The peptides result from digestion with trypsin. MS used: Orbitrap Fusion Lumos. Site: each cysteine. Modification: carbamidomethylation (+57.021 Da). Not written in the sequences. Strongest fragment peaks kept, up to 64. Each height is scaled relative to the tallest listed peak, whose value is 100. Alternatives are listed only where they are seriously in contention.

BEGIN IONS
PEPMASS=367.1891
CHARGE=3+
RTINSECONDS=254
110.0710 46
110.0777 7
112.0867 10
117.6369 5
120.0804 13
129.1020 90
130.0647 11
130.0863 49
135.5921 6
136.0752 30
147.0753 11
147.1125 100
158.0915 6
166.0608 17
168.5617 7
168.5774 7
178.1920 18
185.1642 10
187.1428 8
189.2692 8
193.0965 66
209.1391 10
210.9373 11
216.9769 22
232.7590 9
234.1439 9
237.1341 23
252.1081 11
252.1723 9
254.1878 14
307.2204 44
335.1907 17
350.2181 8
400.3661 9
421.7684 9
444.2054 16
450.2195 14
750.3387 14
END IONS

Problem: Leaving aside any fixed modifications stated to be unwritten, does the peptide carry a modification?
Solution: None to report.

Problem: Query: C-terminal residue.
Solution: Residue: lysine (K).

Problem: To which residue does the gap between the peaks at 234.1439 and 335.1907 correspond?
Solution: The gap amounts to 101.0468; the matching residue is threonine (T) at residue mass 101.0477.

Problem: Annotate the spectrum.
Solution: 110.0710 is imm. H, 129.1020 is y1-H2O, 130.0863 is y1-NH3, 147.1125 is y1, 185.1642 is a2, 234.1439 is y2, 335.1907 is y3, 350.2181 is b3, 444.2054 is y7++, 450.2195 is y4, 750.3387 is y6

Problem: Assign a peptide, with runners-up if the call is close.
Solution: IVHNWDTSK
How sure: firm, 99%
Not ruled out: none found

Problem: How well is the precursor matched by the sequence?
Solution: The expected m/z is 367.1892, making the error -0.3 ppm.

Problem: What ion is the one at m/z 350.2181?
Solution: The peak at m/z 350.2181 is the ion b3, which here means the first 3 residues (IVH), charge 1+.